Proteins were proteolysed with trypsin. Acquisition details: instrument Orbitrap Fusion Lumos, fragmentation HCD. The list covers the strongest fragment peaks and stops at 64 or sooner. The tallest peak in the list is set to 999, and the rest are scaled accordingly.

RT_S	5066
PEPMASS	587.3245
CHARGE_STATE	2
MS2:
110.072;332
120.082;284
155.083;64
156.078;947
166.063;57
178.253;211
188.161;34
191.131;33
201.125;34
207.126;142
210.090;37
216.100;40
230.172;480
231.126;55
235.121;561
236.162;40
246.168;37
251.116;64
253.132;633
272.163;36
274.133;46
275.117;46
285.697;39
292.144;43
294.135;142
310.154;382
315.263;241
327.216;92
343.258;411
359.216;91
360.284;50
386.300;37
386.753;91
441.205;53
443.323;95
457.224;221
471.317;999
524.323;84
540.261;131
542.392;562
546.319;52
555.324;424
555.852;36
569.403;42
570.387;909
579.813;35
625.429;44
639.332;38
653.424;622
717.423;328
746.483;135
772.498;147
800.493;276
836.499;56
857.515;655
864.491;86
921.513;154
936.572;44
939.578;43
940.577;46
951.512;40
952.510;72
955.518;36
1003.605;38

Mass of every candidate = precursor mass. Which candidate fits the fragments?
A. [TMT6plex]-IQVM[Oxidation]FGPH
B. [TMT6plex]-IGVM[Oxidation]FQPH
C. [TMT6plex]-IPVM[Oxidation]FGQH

Option A. Count the b and y ions that match: 10 for A, 4 for B and 2 for C.

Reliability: 99%
Peak assignments: 471.317 (b2) | 156.078 (y1) | 570.387 (b3) | 857.515 (b6-CH4SO) | 253.132 (y2) | 653.424 (b4-CH4SO) | 542.392 (a3) | 235.121 (y2-H2O) | 230.172 (whole tag) | 555.324 (precursor-CH4SO++) | 343.258 (b1) | 310.154 (y3) | 110.072 (imm. H) | 717.423 (b4) | 120.082 (imm. F) | 800.493 (b5-CH4SO) | 315.263 (a1) | 457.224 (y4) | 921.513 (b6) | 540.261 (y5-CH4SO) | 443.323 (a2) | 864.491 (b5) | 155.083 (internal GP) | 836.499 (a5) | 292.144 (y3-H2O) | 639.332 (y6-CH4SO)